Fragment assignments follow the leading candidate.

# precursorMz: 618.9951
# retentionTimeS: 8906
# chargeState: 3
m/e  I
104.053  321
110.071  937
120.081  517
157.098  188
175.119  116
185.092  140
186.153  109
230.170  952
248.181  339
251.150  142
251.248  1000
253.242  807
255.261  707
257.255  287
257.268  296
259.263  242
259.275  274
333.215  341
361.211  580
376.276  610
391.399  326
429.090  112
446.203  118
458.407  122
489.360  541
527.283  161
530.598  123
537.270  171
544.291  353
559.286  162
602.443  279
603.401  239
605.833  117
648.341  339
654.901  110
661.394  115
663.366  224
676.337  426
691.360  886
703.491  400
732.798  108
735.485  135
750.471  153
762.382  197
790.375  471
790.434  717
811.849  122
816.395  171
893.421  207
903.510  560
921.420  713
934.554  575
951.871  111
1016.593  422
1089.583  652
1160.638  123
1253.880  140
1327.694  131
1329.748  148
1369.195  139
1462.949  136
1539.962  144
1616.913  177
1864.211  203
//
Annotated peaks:
  230.17 intact tag
  921.42 b6
  376.28 y1
  361.21 b1
  934.55 y6
  489.36 y2
  120.08 imm F
  790.38 b5
  676.34 b4
  333.22 a1
  648.34 a4
  104.05 imm M
  603.40 y3
  893.42 a6
  762.38 a5
  559.29 internal-PSFNL
  527.28 b3-H2O
  750.47 y4
  446.20 internal-PSFN
Putative IDs:
#1 [TMT6plex]-MPSMNMPSFNLK[TMT6plex] (confidence 0.99)
Calculated monoisotopic mass: 1853.9608 Da
Precursor mass error: +1.5 ppm
Bonds covered: 8 of 11
Likely co-fragmented peptide: [TMT6plex]-EQGFVLLHTLLK[TMT6plex], charge 3, m/z 619.39; its peaks: b3 544.29, y3 602.44, b4 691.36, y4 703.49, b5 790.43, b6 903.51, b7 1016.59

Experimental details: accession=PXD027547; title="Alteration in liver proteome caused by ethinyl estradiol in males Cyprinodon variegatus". The material is from Cyprinodon variegatus. Conditions of this sample: run type: fraction series; material: liver; sex: male; TMT mix: 5 ethinyl estradiol 100 ng/L pools and 5 solvent control (DMSO) pools; time: 7 days exposure. Protease used: trypsin. Spectrometer: LTQ Orbitrap Elite.